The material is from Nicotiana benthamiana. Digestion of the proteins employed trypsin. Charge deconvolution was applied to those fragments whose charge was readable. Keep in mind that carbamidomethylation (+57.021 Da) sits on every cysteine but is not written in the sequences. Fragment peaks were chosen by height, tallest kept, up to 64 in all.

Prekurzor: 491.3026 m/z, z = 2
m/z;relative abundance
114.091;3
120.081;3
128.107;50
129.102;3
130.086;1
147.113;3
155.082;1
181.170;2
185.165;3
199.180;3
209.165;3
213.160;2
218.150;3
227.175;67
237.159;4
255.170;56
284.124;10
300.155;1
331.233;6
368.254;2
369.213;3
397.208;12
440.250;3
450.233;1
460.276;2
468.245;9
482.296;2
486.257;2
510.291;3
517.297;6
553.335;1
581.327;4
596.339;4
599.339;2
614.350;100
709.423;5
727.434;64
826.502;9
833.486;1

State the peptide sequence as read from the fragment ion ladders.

The 2+ precursor at m/z 491.3026 corresponds to a neutral mass of 980.591 Da.

Here is the y series, read from the C-terminus and starting from water plus a proton (19.018):
y1 147.113: +128.095 = K
y2 218.150: +71.037 = A
y3 331.233: +113.083 = L/I
y4 460.276: +129.043 = E
y5 517.297: +57.021 = G
y6 614.350: +97.053 = P
y7 727.434: +113.084 = L/I
y8 826.502: +99.068 = V
Remainder from the last y ion to MH+: 155.10 = L/I with the terminal +42.01

Series: b; read from: N-terminus; start: a proton (1.007):
b(n) 255.170: +254.163 = a gap of unknown composition
b(n) 368.254: +113.084 = L/I

Match: [+42.0106]-LVLPGELAK, calculated mass 980.591 Da. The mass differences alone cannot distinguish L from I.

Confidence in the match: 85%
Ion assignments: y6+ at 614.35, a2+ at 227.18, y7+ at 727.43, b2+ at 255.17, a1+ at 128.11, internal LPGE at 397.21, internal PGE at 284.12, internal PGELA at 468.25, y8+ at 826.50, y5+ at 517.30, y3+ at 331.23, y7-H2O+ at 709.42, y6-H2O+ at 596.34, b2-H2O+ at 237.16, y2+ at 218.15, y1+ at 147.11, y1-H2O+ at 129.10, internal VL-CO at 185.17, b3+ at 368.25, y4+ at 460.28, parent-H2O++ at 482.30, internal VL at 213.16, internal PG at 155.08, internal GEL at 300.16, y1-NH3+ at 130.09